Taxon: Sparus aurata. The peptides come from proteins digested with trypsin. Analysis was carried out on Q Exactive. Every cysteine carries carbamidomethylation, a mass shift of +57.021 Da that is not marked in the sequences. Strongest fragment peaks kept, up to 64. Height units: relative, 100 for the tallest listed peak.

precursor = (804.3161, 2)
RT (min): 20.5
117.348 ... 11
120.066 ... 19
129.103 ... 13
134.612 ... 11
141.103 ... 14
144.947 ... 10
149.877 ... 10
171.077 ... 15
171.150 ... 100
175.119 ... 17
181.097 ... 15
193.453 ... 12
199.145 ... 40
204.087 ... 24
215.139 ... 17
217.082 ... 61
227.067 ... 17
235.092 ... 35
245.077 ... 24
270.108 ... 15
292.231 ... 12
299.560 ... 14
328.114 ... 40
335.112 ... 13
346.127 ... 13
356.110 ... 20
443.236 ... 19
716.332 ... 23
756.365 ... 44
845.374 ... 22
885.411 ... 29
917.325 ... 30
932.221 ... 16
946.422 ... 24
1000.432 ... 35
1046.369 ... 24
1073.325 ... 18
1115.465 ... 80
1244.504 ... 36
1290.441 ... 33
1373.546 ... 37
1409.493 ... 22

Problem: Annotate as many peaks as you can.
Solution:
120.066	y1+
235.092	y2+
1409.493	y12+
199.145	b2+
756.365	b7+
885.411	b8+
1000.432	b9+
1115.465	b10+
1244.504	b11+
1373.546	b12+
217.082	y2-H2O+
346.127	y3-H2O+
171.150	a2+
227.067	int DE-H2O
245.077	int DE

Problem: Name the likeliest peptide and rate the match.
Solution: VVGNRDDEDDEEDT
Conf.: 99%
Alternatives: n/a

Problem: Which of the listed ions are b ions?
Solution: b2, b7, b8, b9, b10, b11 and b12.

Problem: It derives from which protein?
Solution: Thioredoxin-related transmembrane protein 1 (TMX1, A0A671WCC4), residues 300 to 313.

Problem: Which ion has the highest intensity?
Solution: For m/z 171.150, the assignment is a2+: the first 2 residues (VV), charge 1+, minus CO.